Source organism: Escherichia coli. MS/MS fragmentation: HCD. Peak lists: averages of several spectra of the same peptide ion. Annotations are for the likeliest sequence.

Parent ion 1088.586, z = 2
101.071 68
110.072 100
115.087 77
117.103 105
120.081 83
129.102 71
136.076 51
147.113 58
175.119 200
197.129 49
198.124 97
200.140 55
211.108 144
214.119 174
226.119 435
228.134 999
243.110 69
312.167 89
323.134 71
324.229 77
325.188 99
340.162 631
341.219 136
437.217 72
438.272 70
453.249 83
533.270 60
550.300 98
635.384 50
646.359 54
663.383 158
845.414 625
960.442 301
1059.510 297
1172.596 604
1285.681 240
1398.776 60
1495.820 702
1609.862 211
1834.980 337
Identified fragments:
y1 175.12
y7 845.41
y8 960.44
y9 1059.51
y10 1172.60
y11 1285.68
y12 1398.78
y13 1495.82
b2 228.13
b3 341.22
b4 438.27
b2-NH3 211.11
a2 200.14
PQ-CO internal 198.12
PQ internal 226.12
PLI internal 324.23
imm Q 101.07
imm Y 136.08
ID: VQIPQN[Deamidated]PLILVDGSSYLYR
Probability: 90%
Other possibilities: VQIPQ[Deamidated]NPLILVDGSSYLYR (10%)
Too few site-determining ions to place the modification firmly.
Elemental formula: C100H158N24O30 | Calculated monoisotopic mass: 2175.1576 Da | Explained intensity: 65% | Source protein: DNA polymerase I (polA, P00582)